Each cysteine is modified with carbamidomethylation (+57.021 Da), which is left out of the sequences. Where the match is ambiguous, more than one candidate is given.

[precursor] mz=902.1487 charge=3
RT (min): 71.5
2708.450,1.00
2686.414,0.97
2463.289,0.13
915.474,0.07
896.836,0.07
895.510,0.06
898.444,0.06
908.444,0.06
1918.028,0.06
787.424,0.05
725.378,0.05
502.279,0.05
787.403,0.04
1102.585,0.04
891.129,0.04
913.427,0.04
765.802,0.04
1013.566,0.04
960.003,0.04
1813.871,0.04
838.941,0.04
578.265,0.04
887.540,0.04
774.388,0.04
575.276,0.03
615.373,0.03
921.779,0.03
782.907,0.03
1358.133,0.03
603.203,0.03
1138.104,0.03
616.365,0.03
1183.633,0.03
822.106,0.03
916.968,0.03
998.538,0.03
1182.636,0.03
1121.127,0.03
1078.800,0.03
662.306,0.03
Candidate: QITSYSIDKDGKLNLIQGDIPVMR (very likely)
Modified residues: none | Chemical formula: C118H198N32O38S | Precursor error: -0.8 ppm | Backbone bonds with an ion: 9 of 23 | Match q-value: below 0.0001 | Protein: Heat shock protein HslJ (SAMN05444388_103260, A0A1M5KY07) | Position in protein: 115-138 | Neutral mass: 2703.424 Da
Ions assigned: 2463.289 -> y22, 915.474 -> y8, 898.444 -> y8-17, 908.444 -> b8, 1918.028 -> b17, 725.378 -> b13^2+, 502.279 -> y4, 787.403 -> y7, 838.941 -> b15^2+, 575.276 -> b5-18, 615.373 -> y5, 1138.104 -> y20^2+, 662.306 -> b6-18

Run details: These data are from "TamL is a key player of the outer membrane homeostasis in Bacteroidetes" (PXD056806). Material from Flavobacterium johnsoniae was analysed. Sample details: medium: CYE medium. Digestion enzyme: trypsin. Measured on timsTOF Pro.